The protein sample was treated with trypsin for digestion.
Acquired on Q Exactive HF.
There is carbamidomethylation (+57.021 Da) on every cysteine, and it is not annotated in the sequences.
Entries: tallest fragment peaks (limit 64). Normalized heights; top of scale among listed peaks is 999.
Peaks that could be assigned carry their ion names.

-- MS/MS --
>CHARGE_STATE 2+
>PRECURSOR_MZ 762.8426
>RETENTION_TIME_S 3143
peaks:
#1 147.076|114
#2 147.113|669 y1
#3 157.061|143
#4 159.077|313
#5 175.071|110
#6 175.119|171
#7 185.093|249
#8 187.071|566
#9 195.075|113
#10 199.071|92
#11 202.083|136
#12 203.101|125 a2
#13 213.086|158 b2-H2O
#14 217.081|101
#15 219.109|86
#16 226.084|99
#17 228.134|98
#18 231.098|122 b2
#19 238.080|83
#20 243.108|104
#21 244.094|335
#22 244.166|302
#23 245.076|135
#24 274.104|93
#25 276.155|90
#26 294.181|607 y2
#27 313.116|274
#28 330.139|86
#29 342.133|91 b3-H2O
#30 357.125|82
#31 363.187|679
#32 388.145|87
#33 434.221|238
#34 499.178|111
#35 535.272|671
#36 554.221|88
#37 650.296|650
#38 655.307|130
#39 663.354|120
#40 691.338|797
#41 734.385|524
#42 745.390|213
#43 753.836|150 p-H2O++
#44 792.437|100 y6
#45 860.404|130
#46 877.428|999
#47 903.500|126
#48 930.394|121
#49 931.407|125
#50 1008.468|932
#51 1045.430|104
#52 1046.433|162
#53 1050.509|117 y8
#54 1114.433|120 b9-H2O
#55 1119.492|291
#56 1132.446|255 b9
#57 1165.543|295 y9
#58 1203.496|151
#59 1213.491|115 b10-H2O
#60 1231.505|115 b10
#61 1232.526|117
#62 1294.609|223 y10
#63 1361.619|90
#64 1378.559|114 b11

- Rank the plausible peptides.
  ETEDEEERNVFK
Assignment confidence: 90%
Likely interfering peptide: GESNQMNLDTASEK, charge 2, m/z 762.34; its peaks: 187.071: b2, 274.104: b3, 276.155: y2, 363.187: y3, 388.145: b4, 535.272: y5, 650.296: y6, 877.428: y8, 1008.468: y9